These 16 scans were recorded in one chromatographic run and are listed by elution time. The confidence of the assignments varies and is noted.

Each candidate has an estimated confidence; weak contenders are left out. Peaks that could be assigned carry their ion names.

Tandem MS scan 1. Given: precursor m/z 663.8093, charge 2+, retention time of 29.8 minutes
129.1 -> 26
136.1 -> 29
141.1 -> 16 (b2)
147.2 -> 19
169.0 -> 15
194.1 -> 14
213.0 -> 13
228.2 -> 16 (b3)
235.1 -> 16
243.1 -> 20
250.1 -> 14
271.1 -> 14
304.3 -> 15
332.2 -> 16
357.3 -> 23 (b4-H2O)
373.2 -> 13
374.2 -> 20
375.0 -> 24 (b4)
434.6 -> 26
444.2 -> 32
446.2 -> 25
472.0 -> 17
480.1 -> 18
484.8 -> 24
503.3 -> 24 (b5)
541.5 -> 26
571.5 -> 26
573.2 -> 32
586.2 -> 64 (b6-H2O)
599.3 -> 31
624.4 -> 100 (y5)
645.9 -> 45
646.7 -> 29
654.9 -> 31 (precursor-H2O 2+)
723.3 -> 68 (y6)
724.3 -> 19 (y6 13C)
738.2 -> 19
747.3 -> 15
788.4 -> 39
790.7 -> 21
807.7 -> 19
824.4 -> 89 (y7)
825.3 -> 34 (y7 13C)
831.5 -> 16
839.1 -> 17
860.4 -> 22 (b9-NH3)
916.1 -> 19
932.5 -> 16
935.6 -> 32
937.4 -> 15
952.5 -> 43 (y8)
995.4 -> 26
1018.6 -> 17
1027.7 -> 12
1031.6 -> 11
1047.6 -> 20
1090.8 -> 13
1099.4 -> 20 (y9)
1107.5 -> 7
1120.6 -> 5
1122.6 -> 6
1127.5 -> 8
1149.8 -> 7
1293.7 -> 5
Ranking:
#1 (+26)-GGSM(ox)QTVSSQFR (strong, 85%)
#2 other (very weak, 15%)

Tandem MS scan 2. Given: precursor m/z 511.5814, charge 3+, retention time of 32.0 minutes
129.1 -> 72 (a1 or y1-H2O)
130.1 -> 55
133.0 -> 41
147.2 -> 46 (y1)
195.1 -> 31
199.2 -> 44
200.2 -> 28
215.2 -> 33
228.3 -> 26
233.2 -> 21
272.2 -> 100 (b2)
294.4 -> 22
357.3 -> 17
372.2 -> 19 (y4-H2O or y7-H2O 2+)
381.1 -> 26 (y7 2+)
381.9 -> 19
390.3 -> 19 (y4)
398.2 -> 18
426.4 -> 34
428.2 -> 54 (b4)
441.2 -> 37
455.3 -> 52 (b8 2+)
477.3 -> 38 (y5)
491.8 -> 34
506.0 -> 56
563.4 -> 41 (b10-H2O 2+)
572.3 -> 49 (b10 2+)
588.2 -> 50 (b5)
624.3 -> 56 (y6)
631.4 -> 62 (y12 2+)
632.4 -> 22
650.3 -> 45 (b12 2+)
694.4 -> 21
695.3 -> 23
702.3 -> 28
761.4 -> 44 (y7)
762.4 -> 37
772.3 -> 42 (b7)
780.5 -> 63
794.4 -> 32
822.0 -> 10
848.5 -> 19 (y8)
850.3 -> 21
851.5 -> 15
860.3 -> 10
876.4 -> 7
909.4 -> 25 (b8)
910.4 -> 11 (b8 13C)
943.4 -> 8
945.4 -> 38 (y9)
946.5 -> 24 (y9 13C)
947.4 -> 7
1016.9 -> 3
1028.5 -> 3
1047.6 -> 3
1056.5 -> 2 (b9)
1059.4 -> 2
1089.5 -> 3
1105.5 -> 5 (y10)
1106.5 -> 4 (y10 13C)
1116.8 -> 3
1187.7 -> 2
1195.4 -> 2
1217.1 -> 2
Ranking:
#1 RN(deam)GVC(cam)PSHFSVGSK (very strong, 99%)
Protein match: Small ribosomal subunit protein eS19 (rps19, A0A0R4IJ49)

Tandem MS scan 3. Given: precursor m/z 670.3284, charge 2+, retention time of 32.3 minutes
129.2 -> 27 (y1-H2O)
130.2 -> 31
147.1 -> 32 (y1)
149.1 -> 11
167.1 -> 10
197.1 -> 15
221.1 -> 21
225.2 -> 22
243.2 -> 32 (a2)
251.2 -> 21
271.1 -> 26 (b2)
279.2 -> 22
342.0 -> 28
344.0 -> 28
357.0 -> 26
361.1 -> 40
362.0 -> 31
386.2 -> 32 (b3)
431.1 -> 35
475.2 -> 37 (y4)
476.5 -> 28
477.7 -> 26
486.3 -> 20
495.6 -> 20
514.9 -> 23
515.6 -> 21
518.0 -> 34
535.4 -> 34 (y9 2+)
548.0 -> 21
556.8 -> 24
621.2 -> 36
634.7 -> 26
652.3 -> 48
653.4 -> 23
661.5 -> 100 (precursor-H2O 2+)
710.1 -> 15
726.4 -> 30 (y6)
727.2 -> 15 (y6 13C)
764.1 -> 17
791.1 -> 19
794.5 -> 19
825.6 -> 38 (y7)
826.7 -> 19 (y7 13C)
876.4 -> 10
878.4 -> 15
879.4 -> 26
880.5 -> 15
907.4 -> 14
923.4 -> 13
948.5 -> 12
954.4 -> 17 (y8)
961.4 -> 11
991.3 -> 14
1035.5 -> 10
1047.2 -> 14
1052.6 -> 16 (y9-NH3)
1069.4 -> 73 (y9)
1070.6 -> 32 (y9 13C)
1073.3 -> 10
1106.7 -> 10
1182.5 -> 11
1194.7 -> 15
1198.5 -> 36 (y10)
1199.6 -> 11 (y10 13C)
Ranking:
#1 (ac)-VEDEVNHSIQK (moderate, 65%)
#2 other (very weak, 35%)

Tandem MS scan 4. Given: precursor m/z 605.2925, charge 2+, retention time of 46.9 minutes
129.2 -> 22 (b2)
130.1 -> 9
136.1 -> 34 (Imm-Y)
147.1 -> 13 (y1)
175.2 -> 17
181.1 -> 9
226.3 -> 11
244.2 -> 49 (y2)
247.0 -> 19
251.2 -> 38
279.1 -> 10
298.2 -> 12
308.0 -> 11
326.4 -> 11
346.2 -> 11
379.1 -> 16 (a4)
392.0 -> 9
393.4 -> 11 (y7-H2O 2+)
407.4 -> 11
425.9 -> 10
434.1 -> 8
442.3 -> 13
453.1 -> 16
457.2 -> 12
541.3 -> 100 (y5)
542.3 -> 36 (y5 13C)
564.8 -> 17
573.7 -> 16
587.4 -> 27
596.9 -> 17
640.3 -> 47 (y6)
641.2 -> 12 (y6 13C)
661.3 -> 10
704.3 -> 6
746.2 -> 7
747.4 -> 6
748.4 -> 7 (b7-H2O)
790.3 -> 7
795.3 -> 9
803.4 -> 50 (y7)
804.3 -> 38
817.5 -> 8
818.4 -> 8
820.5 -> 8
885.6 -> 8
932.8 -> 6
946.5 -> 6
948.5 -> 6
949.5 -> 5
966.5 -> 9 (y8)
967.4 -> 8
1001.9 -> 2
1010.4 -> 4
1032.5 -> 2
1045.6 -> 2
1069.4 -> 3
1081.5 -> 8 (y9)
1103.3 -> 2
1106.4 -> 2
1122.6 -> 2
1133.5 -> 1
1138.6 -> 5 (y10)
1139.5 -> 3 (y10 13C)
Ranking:
#1 AGN(deam)YYVPAEPK (strong, 95%)
Protein match: Large ribosomal subunit protein uL30 (rpl7, Q6Q417)

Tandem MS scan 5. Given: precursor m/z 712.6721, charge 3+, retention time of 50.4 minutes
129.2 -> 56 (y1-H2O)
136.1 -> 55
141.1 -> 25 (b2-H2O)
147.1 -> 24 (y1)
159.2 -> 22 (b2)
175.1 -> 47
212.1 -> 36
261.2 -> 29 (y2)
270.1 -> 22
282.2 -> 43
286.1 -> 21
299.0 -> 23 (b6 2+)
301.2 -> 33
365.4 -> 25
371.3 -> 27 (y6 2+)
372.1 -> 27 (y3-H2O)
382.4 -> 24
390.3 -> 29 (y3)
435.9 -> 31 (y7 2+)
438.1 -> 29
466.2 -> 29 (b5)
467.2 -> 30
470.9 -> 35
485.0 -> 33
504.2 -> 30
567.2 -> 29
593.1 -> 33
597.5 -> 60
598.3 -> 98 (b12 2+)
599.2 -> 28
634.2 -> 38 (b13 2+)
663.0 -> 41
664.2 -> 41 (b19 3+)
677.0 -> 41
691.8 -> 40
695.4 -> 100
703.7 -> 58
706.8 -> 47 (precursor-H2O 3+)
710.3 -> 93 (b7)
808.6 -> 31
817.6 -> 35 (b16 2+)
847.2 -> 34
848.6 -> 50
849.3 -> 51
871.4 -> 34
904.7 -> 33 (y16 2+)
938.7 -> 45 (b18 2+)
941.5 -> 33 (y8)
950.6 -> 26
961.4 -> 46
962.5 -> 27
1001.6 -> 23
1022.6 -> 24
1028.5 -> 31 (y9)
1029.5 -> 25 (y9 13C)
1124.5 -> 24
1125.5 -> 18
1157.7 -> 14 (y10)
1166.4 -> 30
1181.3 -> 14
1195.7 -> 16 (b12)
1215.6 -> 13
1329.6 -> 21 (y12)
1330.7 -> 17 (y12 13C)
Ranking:
#1 ASAVHMLPN(deam)GESAETHIENK (weak, 60%)
#2 other (weak, 40%)

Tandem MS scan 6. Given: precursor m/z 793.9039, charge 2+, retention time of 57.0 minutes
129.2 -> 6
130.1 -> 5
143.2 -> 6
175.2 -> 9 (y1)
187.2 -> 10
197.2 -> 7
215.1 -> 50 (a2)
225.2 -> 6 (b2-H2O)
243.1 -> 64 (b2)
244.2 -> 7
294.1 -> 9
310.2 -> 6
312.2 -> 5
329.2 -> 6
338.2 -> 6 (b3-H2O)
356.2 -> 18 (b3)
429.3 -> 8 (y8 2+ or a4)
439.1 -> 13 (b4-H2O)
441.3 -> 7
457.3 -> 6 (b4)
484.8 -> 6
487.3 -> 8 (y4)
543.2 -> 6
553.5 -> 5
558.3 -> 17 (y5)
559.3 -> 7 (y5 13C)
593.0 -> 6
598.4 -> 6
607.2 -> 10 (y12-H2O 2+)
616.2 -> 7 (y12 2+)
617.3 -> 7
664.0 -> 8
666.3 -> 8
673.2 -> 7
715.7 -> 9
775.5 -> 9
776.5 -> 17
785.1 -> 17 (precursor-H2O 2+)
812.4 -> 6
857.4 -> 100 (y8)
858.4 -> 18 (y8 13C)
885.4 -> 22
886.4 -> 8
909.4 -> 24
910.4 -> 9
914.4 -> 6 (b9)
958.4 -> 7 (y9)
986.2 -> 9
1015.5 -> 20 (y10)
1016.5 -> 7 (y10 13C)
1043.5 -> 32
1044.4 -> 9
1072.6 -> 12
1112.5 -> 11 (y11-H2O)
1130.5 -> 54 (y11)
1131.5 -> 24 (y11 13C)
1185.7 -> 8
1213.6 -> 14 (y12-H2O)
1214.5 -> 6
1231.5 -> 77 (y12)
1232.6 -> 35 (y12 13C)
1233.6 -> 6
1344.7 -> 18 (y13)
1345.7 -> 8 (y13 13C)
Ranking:
#1 EIITS(fo)GTPSDAAIQR (weak, 60%)
#2 EIITSGT(fo)PSDAAIQR (very weak, 25%)
#3 other (very weak, 15%)
Same sequence; the site is what is uncertain.
Protein match: Apolipoprotein Bb, tandem duplicate 1 isoform X1 (apobb.1, A0A8M2B7H0)

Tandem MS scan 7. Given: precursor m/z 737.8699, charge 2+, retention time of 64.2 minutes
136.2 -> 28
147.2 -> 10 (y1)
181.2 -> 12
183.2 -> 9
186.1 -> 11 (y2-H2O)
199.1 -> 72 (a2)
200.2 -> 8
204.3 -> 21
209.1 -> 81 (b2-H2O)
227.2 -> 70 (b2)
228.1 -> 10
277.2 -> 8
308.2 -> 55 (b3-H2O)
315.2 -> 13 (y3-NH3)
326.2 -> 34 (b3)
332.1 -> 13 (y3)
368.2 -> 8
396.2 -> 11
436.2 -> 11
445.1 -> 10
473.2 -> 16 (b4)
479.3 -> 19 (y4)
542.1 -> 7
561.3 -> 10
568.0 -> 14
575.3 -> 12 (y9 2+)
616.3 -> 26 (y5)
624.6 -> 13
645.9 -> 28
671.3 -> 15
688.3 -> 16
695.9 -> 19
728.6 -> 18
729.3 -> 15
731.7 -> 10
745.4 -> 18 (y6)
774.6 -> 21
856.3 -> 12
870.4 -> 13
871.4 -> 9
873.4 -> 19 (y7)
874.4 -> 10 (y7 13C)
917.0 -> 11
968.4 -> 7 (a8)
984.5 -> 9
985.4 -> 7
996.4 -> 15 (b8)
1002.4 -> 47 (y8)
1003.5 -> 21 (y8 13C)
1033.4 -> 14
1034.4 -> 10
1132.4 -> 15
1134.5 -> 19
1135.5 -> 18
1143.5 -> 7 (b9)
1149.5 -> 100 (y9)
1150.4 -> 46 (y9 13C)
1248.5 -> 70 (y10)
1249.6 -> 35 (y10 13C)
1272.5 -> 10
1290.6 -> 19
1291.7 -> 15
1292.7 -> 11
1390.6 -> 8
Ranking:
#1 (+26)-VTVFEQEHFQGK (moderate, 75%)
#2 other (very weak, 25%)

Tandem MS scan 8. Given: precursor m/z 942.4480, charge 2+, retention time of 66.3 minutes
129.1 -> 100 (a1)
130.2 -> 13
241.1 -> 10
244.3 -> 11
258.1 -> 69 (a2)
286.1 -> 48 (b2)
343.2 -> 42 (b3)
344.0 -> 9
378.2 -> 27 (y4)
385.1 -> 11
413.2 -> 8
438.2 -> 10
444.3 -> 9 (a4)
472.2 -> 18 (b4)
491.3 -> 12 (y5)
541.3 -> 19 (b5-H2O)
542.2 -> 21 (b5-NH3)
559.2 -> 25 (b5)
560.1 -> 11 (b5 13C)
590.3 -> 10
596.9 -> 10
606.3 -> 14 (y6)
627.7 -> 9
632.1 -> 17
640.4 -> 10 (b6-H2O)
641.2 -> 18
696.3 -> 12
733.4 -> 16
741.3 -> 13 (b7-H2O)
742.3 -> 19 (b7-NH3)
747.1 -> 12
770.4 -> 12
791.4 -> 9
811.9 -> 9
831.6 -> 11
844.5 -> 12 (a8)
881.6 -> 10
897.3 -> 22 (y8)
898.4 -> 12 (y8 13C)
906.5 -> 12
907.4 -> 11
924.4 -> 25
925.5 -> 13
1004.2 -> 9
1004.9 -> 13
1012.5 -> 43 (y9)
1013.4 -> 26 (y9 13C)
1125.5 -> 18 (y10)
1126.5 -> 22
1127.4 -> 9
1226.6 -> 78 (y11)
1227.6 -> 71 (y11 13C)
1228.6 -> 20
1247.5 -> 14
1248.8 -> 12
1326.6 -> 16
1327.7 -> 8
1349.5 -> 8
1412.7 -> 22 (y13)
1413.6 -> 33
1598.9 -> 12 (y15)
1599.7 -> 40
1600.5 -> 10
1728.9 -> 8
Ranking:
#1 (cam)-VEGESVTLDQYDISGSK (weak, 55%)
#2 VE(cam)GESVTLDQYDISGSK (very weak, 20%)
#3 other (very weak, 25%)
Same sequence; the site is what is uncertain.

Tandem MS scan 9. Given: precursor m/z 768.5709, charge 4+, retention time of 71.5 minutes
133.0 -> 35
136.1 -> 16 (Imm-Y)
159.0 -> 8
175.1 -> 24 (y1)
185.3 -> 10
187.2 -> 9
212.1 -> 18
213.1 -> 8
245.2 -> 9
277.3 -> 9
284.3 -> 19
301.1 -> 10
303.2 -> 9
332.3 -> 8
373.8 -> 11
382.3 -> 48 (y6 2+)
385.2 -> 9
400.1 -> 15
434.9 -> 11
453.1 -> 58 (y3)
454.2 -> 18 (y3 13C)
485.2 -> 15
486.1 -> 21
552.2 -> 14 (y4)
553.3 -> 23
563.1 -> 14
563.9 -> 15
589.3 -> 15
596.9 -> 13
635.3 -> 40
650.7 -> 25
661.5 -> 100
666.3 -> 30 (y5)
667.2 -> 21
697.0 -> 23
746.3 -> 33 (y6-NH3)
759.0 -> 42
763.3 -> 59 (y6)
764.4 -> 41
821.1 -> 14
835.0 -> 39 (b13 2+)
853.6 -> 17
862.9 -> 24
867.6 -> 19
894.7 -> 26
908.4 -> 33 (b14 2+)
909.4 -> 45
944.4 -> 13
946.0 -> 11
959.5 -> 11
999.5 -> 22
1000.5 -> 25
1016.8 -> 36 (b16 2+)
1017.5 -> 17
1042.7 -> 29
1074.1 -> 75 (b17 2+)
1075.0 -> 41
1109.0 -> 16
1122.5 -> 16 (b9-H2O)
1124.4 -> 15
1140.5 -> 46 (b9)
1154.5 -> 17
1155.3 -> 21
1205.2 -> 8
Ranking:
#1 IYNRPEM(ox)YGHMMEFTDDC(cam)PNVYDR selected as M+2 (very weak, 35%)
#2 IYNRPEMYGHMM(ox)EFTDDC(cam)PNVYDR selected as M+2 (very weak, 35%)
#3 IYNRPEMYGHMM(ox)EFTDDC(cam)PN(deam)VYDR selected as M+1 (very weak, 15%)
#4 IYNRPEMYGHM(ox)MEFTDDC(cam)PNVYDR selected as M+2 (very weak, 10%)
Protein match: Crystallin, gamma MX,-like 2 (crygmxl2, Q4VBU2)

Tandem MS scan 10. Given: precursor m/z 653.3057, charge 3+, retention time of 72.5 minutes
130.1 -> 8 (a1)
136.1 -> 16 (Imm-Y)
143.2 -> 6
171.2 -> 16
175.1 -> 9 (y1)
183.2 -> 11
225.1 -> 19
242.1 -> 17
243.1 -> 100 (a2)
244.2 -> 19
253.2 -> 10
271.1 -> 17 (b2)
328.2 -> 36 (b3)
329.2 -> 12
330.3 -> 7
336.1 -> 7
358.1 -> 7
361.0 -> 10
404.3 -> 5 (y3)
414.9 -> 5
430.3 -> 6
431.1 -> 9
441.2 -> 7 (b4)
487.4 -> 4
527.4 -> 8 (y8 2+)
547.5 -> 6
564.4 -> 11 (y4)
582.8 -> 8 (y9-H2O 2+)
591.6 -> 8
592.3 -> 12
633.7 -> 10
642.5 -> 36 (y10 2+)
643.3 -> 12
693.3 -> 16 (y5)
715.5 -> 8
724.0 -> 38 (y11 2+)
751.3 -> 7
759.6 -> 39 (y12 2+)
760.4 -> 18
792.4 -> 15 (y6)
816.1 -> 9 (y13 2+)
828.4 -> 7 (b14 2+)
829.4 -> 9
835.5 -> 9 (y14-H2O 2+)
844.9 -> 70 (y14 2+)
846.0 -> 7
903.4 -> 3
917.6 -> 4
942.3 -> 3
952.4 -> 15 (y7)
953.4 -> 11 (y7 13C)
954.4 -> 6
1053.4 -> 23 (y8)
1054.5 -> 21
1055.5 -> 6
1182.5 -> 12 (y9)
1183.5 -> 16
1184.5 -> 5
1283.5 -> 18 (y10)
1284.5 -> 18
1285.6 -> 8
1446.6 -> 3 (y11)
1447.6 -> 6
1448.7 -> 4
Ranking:
#1 (ac)-DIGLAYTETC(cam)VEC(cam)TKR (moderate, 70%)
#2 other (very weak, 30%)

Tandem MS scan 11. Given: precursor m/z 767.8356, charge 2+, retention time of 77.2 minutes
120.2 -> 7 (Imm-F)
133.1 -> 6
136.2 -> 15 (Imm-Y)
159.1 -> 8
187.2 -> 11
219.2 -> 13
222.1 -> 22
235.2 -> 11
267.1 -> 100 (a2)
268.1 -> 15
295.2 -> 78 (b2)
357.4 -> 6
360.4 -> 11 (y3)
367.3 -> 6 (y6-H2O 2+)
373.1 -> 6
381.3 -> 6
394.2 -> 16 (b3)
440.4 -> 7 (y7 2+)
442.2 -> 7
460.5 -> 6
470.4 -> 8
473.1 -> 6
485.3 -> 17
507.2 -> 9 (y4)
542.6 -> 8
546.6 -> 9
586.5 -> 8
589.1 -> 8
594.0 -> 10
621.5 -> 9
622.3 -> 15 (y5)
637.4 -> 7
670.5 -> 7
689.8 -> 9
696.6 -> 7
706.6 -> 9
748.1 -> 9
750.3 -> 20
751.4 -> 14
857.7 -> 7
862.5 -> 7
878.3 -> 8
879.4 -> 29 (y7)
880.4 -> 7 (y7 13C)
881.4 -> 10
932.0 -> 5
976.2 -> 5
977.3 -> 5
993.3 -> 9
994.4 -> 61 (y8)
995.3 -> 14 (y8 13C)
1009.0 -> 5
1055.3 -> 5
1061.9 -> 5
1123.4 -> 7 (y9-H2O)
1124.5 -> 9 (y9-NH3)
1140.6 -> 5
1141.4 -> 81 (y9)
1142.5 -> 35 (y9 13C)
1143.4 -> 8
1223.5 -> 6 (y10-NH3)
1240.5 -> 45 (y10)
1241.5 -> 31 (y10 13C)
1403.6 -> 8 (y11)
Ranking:
#1 MYVFDQEN(deam)FQGR (strong, 90%)

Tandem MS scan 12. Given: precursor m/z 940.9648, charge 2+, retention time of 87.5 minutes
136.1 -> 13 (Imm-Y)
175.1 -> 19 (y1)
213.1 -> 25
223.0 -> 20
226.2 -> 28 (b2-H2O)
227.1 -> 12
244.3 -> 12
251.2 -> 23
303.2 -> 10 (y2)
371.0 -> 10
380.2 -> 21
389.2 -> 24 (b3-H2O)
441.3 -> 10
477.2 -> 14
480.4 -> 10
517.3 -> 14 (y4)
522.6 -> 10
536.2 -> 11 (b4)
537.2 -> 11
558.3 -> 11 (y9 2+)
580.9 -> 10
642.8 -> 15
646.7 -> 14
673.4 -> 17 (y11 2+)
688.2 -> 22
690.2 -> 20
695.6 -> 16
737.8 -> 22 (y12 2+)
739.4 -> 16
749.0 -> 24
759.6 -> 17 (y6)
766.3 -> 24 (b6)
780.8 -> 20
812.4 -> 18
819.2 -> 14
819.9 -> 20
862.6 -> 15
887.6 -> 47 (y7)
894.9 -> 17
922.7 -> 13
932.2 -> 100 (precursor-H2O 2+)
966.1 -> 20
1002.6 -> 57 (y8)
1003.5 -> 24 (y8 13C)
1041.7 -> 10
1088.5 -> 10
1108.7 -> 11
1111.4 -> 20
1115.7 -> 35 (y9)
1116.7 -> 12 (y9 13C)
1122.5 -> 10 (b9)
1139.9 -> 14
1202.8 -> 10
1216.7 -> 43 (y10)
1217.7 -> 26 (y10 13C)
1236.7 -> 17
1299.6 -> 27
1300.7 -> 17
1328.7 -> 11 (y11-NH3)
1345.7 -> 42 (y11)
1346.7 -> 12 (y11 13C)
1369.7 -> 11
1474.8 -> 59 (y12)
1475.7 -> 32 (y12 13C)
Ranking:
#1 (ac)-NSYEETLDQLETLKR (strong, 85%)
#2 other (very weak, 15%)

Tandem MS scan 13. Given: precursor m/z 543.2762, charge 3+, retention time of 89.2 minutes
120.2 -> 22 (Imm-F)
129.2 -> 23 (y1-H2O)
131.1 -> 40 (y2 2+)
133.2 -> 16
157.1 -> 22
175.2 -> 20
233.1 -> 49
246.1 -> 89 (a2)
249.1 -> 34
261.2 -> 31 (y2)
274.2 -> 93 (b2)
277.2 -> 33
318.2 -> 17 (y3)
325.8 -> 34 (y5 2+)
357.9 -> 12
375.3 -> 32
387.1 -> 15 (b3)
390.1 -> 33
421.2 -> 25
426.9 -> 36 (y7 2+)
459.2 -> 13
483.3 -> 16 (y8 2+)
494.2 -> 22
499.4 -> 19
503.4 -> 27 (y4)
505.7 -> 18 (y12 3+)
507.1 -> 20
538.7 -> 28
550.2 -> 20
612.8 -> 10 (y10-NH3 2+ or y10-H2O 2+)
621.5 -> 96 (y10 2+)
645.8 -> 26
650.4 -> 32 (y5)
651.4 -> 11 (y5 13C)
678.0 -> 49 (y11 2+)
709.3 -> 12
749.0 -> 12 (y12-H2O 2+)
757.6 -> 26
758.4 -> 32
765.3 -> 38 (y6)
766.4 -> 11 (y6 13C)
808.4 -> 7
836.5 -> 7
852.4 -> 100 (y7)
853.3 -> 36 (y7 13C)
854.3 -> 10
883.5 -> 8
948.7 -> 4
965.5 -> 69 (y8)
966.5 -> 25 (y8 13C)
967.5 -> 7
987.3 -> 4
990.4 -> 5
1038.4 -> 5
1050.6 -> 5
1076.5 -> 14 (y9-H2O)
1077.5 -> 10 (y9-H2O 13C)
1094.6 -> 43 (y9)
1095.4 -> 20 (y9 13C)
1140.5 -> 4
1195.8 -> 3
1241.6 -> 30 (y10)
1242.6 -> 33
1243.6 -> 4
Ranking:
#1 IC(cam)LFELSDFK(cam)GNK (moderate, 70%)
#2 other (very weak, 30%)

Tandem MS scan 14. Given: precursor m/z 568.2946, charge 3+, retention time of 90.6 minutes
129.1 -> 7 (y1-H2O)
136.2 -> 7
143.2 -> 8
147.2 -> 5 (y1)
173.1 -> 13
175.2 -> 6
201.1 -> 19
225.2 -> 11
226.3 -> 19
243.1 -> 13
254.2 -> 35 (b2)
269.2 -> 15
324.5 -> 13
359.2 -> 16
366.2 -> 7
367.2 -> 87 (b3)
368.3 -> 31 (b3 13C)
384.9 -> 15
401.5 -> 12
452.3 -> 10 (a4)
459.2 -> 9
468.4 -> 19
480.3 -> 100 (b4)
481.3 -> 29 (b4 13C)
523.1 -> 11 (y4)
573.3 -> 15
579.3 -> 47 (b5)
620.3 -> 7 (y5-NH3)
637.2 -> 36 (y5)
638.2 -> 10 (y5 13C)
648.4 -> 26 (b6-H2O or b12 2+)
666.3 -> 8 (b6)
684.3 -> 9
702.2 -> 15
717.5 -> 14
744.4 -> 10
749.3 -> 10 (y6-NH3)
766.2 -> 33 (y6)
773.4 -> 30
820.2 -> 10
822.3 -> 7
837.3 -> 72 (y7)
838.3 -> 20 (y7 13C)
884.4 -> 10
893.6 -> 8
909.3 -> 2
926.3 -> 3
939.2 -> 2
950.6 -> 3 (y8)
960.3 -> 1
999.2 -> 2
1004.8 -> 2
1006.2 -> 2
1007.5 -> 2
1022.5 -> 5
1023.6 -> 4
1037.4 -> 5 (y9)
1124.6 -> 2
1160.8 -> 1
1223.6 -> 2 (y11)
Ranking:
#1 (+26)-VQLIVSSIAENDNM(ox)K (strong, 90%)

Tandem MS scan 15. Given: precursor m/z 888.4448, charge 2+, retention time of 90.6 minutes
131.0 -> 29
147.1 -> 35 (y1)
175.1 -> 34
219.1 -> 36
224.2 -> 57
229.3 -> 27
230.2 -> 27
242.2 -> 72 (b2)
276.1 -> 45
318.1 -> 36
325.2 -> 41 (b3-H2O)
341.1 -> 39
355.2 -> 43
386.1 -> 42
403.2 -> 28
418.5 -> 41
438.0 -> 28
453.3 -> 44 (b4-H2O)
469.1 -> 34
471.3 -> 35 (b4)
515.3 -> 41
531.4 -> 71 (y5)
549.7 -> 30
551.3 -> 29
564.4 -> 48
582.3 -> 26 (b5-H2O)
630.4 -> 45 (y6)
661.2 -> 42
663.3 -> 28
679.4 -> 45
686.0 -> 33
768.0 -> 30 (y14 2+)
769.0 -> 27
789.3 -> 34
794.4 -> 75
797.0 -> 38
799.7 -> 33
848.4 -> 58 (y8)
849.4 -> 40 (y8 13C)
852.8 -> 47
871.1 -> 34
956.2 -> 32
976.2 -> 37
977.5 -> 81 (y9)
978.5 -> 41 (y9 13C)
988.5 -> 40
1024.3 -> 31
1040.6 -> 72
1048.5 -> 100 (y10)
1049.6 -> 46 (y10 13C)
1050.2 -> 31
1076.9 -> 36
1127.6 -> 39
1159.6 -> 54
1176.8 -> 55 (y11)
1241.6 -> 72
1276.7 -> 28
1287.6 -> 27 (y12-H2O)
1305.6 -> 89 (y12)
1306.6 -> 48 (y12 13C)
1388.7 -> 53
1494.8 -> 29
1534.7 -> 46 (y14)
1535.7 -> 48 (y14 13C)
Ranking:
#1 (ac)-AQTQEQAEFAVEALAK (moderate, 65%)
#2 other (very weak, 35%)

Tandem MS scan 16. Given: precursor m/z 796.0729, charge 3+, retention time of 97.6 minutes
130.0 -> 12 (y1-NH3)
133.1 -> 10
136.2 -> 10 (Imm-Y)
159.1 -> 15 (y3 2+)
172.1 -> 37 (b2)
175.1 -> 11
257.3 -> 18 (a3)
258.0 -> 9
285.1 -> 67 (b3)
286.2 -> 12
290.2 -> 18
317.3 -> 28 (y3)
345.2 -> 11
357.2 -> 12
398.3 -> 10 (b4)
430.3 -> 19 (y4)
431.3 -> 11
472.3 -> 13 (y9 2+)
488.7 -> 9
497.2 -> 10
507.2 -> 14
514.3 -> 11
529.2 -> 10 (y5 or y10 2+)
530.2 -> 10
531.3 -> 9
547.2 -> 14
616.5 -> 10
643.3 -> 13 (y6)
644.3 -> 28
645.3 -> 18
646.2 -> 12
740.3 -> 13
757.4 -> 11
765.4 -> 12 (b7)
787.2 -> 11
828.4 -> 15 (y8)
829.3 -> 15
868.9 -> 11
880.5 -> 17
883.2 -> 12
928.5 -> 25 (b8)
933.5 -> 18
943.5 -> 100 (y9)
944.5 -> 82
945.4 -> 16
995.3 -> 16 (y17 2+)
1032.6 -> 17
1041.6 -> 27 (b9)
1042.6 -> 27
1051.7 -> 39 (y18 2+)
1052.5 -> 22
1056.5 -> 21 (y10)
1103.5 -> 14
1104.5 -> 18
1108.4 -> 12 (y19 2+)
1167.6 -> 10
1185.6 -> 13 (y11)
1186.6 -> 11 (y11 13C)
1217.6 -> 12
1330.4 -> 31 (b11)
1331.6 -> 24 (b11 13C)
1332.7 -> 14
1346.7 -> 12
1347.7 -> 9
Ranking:
#1 NGLLTEHYIC(cam)EIN(deam)GQNVIGLK (moderate, 75%)
#2 NGLLTEHYIC(cam)EINGQN(deam)VIGLK (very weak, 15%)
#3 NGLLTEHYIC(cam)EINGQ(deam)NVIGLK (very weak, 5%)
Same sequence; the site is what is uncertain.
Protein match: Sdcbp protein (sdcbp2, Q803J6)

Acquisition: The sample analysed here came from Danio rerio. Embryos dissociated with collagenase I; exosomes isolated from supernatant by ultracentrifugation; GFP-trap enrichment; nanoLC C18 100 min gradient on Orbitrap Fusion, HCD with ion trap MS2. Proteolysis was carried out with trypsin. Mass spectrometer: LTQ Orbitrap. Fragmentation method: HCD. Fragment m/z values are accurate only to about 0.5.